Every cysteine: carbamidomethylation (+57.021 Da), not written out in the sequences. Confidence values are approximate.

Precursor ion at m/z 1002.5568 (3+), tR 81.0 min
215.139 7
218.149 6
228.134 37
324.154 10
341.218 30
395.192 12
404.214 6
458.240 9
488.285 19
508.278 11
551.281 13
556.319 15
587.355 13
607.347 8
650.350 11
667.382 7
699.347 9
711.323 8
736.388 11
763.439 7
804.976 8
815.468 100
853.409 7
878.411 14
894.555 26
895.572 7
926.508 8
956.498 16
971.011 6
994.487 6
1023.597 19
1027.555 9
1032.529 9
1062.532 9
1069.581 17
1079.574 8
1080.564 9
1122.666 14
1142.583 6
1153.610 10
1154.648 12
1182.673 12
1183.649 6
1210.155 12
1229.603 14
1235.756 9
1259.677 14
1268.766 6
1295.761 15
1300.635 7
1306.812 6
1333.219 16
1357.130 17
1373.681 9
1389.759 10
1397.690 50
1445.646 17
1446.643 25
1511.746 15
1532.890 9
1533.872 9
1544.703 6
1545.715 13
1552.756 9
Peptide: NILFVINKPDVLKNPASDTYIVFGEAK, probability 0.90
Mods: none
Molecular formula: C140H221N33O40
Calculated monoisotopic mass: 3004.6274 Da
Mass error: +7.1 ppm
Intensity explained: 40%
Cleavages seen: 19 of 26
Source protein: NAC-A/B domain-containing protein (100114855, A0A7M7G9L8)
Residues: 96-122
Taxon: Nasonia vitripennis
Observed mass: 3004.649 Da
Explained peaks:
y(2)+: 218.15
y(4)+: 404.21
y(5)+: 551.28
y(6)+: 650.35
y(7)+: 763.44
y(8)+: 926.51
y(9)+: 1027.56
y(10)+: 1142.58
y(11)+: 1229.60
y(12)+: 1300.64
y(13)+: 1397.69
y(13)++: 699.35
y(14)+: 1511.75
y(19)++: 1032.53
y(21)++: 1153.61
y(22)++: 1210.16
y(23)++: 1259.68
y(24)++: 1333.22
y(25)++: 1389.76
b(2)+: 228.13
b(3)+: 341.22
b(4)+: 488.29
b(5)+: 587.36
b(10)+: 1154.65
b(14)++: 804.98

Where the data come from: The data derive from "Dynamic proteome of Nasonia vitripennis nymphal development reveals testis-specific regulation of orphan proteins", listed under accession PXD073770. The sample analysed here came from Nasonia vitripennis. The digest was prepared with trypsin. Instrument for these spectra: Q Exactive HF.